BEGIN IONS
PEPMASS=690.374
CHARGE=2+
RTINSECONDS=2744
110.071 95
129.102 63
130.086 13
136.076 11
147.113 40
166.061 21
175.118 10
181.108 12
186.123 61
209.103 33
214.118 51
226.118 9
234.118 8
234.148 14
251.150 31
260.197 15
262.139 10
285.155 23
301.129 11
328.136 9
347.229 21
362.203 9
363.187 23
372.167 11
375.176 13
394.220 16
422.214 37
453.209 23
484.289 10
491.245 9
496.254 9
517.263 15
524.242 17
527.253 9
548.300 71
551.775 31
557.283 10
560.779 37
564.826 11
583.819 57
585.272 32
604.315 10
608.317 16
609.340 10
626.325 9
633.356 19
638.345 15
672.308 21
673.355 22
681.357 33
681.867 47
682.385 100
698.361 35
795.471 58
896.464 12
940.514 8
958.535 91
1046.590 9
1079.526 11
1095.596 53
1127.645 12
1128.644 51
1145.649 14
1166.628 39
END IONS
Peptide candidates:
1) NVAHYLPTHSLK, 0.99
Modifications: none; Formula: C63H98N18O17; Theoretical neutral mass: 1378.7357 Da; Intensity explained: 73%; Bond coverage: 10 of 11; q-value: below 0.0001; From protein: Biosynthetic arginine decarboxylase (speA, A0A412YLS2); Residues: 513-524; Precursor neutral mass: 1378.733 Da; Order not fixed by the main ion series: P7-T8
Marked peaks: imm H at 110.071 | y1-H2O at 129.102 | y1-NH3 at 130.086 | imm Y at 136.076 | y1 at 147.113 | int(AH-CO) at 181.108 | a2 at 186.123 | int(AH) at 209.103 | b2 at 214.118 | y2 at 260.197 | b3 at 285.155 | int(HY) at 301.129 | y3 at 347.229 | int(AHY) at 372.167 | a4 at 394.220 | b4 at 422.214 | y4 at 484.289 | b9^2 at 517.263 | y9^2 at 548.300 | b10-H2O^2 at 551.775 | a5 at 557.283 | b10^2 at 560.779 | y10^2 at 583.819 | b5 at 585.272 | b11-H2O^2 at 608.317 | y11^2 at 633.356 | precursor-NH3^2 at 681.867 | y6 at 682.385 | b6 at 698.361 | y7 at 795.471 | b8 at 896.464 | y8 at 958.535 | y9 at 1095.596 | y10 at 1166.628

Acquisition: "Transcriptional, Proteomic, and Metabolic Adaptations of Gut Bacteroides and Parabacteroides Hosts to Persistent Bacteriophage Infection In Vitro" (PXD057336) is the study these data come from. Pellets and lyophilized supernatants were lysed in SDS/TEAB, reduced with DTT, alkylated with IAA and trypsin-digested on S-Trap columns. 1D nanoLC-MS/MS ran on a 75 cm C18 column with a 140 min gradient on an Orbitrap Exploris 480, top-15 DDA. Digestion enzyme: trypsin. For these measurements the instrument was Orbitrap Exploris 480 and fragmentation was done by HCD.